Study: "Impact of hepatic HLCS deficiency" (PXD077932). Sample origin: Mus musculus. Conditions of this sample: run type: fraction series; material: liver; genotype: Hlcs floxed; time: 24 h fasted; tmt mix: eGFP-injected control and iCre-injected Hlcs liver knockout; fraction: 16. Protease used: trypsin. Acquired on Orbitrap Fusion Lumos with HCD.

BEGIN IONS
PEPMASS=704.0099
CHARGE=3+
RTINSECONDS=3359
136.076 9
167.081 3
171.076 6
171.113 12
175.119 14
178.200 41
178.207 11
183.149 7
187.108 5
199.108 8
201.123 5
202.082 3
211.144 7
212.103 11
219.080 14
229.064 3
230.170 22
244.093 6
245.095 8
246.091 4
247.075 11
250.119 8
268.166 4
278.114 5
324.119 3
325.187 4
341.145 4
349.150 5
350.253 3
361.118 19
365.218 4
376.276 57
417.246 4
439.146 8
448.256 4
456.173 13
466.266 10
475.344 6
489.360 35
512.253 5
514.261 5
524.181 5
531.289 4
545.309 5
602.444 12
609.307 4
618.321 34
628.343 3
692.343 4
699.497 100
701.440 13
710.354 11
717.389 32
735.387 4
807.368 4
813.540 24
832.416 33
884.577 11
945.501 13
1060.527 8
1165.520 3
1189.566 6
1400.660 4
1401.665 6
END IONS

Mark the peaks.
175.119 → y1 +R
417.246 → y3 +LE
531.289 → y4 +N
618.321 → y5 +S
717.389 → y6 +V
832.416 → y7 +D
945.501 → y8 +I
1060.527 → y9 +D
1189.566 → y10 +E
1400.660 → y12 +PN
199.108 → b2 +TP
466.266 → b5 +PLG
710.354 → b7 +PM[Oxidation]
1165.520 → b11
514.261 → y4-NH3
448.256 → b5-H2O
545.309 → b6-H2O
692.343 → b7-H2O
171.113 → a2
268.166 → a3
341.145 → internal PNE
365.218 → internal PPLG
456.173 → internal PNED
512.253 → internal PLGPM[Oxidation]
609.307 → internal PPLGPM[Oxidation]
1401.665 → y12+i

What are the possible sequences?
TPPLGPM[Oxidation]PNEDIDVSNLER [0.98]

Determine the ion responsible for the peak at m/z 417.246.
At m/z 417.246 the ion is y3, which denotes the last 3 residues (LER), charge 1+.